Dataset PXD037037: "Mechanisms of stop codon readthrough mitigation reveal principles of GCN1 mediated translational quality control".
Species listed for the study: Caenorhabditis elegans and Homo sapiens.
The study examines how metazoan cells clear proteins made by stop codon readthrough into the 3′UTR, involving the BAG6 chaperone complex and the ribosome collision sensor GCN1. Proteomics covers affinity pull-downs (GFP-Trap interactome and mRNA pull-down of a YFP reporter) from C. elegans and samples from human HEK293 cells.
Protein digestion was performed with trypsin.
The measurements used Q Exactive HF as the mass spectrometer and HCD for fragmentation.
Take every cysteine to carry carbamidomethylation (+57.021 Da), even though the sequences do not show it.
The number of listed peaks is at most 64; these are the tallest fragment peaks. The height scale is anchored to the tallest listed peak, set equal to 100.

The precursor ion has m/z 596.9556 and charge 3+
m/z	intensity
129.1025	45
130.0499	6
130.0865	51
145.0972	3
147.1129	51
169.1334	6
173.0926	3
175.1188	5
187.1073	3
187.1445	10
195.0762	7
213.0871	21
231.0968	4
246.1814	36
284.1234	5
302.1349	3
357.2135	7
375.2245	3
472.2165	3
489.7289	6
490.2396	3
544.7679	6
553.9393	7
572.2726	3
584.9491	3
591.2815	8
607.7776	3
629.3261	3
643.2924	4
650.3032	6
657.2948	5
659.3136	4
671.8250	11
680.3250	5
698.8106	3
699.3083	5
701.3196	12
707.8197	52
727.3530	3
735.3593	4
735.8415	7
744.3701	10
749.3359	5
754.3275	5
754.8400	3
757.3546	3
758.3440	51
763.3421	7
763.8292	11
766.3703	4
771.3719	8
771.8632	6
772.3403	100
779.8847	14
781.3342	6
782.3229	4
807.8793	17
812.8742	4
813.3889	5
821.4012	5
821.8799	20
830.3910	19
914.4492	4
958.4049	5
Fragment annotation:
129.1025,y(1)-H2O
130.0499,b(1)
130.0865,y(1)-NH3
145.0972,int TA-CO
147.1129,y(1)
173.0926,int TA
213.0871,b(2)-H2O
231.0968,b(2)
246.1814,y(2)
284.1234,b(3)-H2O
302.1349,b(3)
357.2135,y(3)-H2O
375.2245,y(3)
472.2165,int ARDE
544.7679,y(9)++
553.9393,y(14)+++
591.2815,prec-NH3+++
629.3261,y(5)-NH3
650.3032,b(11)++
671.8250,y(11)-NH3++
680.3250,y(11)++
698.8106,b(12)-H2O++
699.3083,b(12)-NH3++
701.3196,b(6)
707.8197,b(12)++
735.3593,y(12)-H2O++
735.8415,y(12)-NH3++
744.3701,y(12)++
763.3421,b(13)-H2O++
763.8292,b(13)-NH3++
771.3719,y(13)-NH3++
772.3403,b(13)++
779.8847,y(13)++
812.8742,b(14)-H2O++
821.4012,y(14)-H2O++
821.8799,b(14)++
830.3910,y(14)++
958.4049,b(8)
Leading candidate: (+42.01)-STAQRDEQNARDEVK (99%)
Chemical formula: C70H117N25O30 | Monoisotopic mass: 1787.8398 Da | Backbone bonds with an ion: 10 of 14 | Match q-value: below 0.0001 | Protein match: Protein containing ALS2cr12 (ALS2CR12) signature (B0507.8, Q22882) | Precursor neutral mass: 1787.845 Da | Residues whose order the peaks leave open: R5-D6, E7-Q8, N9-R11